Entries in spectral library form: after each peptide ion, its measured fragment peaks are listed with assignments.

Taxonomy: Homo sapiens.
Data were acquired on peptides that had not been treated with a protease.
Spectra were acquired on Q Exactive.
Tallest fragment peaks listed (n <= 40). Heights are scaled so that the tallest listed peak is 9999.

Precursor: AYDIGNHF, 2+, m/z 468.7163
- 120.08   1149
- 136.08   9584 = imm. Y
- 166.09   781 = y1
- 201.12   738
- 207.11   9999 = a2
- 229.15   749
- 235.11   1810 = b2
- 279.10   1169 = internal YD
- 285.13   442 = y2-H2O
- 291.12   494
- 292.10   385
- 303.15   3532 = y2
- 309.13   740 = internal GNH
- 350.13   2309 = b3
- 383.13   419
- 394.22   482
- 400.16   315 = y3-NH3
- 417.19   462 = y3
- 422.21   577 = internal IGNH
- 439.17   878
- 457.18   1239 = y4-NH3
- 474.21   2805 = y4
- 492.22   415
- 501.20   341
- 509.25   1457
- 537.24   1554
- 538.23   337
- 555.25   473
- 570.27   885 = y5-NH3
- 587.29   3825 = y5
- 597.27   351
- 667.29   446
- 684.31   681 = y6-H2O
- 685.29   2507 = y6-NH3
- 702.32   7074 = y6
- 821.49   305
- 865.39   526 = y7
- 934.57   458
- 941.46   300
- 993.42   346
Confidence: high, 99%

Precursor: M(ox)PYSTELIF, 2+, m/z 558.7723
- 120.08   7026
- 129.10   901
- 136.08   1653 = imm. Y
- 166.09   9999 = y1
- 169.13   2807
- 197.13   2529
- 223.11   1338
- 279.17   2080 = y2
- 281.11   1167
- 312.15   1040
- 408.16   1362 = b3
- 424.26   671
- 425.24   731
- 489.18   878
- 543.31   1177
- 578.24   2127 = internal PYSTE
- 601.26   592
- 618.29   1184
- 640.37   643
- 642.39   912
- 656.40   936
- 661.28   1318 = b6-CH4SO
- 691.33   1553 = internal PYSTEL
- 706.45   593
- 707.27   2463 = b6-H2O
- 725.28   7558 = b6
- 731.37   634
- 739.44   1581
- 746.38   825
- 774.37   3112 = b7-CH4SO
- 789.37   1282
- 802.34   1041
- 810.38   1610
- 820.35   1825 = b7-H2O
- 821.48   2220
- 824.52   619
- 838.36   4743 = b7
- 852.51   1703
- 920.55   1160
- 1017.60   2956
Confidence: high, 99%

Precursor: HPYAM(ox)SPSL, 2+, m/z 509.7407
- 120.08   3625
- 157.10   1129
- 166.05   6108
- 185.09   2112
- 219.08   1198
- 221.06   1155
- 230.08   1564
- 231.11   9999
- 235.12   2676 = b2
- 249.09   2939
- 249.12   5888
- 259.11   3515
- 276.10   1623
- 313.09   9355
- 316.19   2335 = y3
- 347.14   1203
- 374.13   2010
- 377.15   2629
- 380.17   1384 = b3-H2O
- 384.13   1609
- 412.14   1095
- 441.15   2280
- 443.16   2976
- 448.19   1853
- 471.15   1317
- 488.18   1445
- 512.18   1236
- 559.22   3513
- 598.24   1146 = b5-H2O
- 599.21   1710
- 616.25   2649 = b5
- 639.29   1218 = b6-CH4SO
- 660.23   1088
- 667.26   1150
- 685.28   4277 = b6-H2O
- 688.26   1512
- 703.29   5244 = b6
- 851.35   1204
- 869.36   2272 = b8-H2O
- 887.37   2031 = b8
Confidence: high, 99%